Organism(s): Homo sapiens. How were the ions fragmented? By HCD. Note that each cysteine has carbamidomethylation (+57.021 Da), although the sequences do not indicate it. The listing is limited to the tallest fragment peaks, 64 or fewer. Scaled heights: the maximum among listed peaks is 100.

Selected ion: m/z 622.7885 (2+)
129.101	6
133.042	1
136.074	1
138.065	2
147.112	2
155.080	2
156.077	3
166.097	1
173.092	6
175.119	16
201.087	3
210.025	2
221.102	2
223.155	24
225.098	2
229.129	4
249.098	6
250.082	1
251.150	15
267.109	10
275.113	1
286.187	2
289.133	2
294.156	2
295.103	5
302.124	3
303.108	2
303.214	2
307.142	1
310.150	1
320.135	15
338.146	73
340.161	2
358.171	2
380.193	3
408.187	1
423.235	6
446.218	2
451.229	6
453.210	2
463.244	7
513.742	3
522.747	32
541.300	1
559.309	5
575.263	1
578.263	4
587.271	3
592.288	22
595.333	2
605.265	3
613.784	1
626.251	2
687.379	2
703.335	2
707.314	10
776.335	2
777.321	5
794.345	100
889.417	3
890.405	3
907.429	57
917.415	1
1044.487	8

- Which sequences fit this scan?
  AEHISDECKR
Match confidence: firm

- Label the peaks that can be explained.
  175.119 -> y1, 303.214 -> y2, 463.244 -> y3, 592.288 -> y4, 707.314 -> y5, 794.345 -> y6, 907.429 -> y7, 1044.487 -> y8, 522.747 -> y8(2+), 587.271 -> y9(2+), 201.087 -> b2, 338.146 -> b3, 451.229 -> b4, 286.187 -> y2-17, 446.218 -> y3-17, 575.263 -> y4-17, 776.335 -> y6-18, 777.321 -> y6-17, 889.417 -> y7-18, 890.405 -> y7-17, 513.742 -> y8-18(2+), 578.263 -> y9-18(2+), 320.135 -> b3-18, 173.092 -> a2, 310.150 -> a3, 423.235 -> a4, 613.784 -> precursor-18(2+), 223.155 -> int(HI-28), 249.098 -> int(EH-18), 251.150 -> int(HI), 267.109 -> int(EH), 289.133 -> int(CK), 380.193 -> int(EHI), 453.210 -> int(HISD), 133.042 -> immonium C(cam)

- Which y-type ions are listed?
  y1, y2, y3, y4, y5, y6, y7, y8 and y9.

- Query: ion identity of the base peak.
  m/z 794.345 corresponds to y6, i.e. the last 6 residues (SDECKR), charge 1+.

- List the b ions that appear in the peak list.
  b2, b3 and b4.

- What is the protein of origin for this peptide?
  Large ribosomal subunit protein uL3 (RPL3, P39023), residues 107 to 116.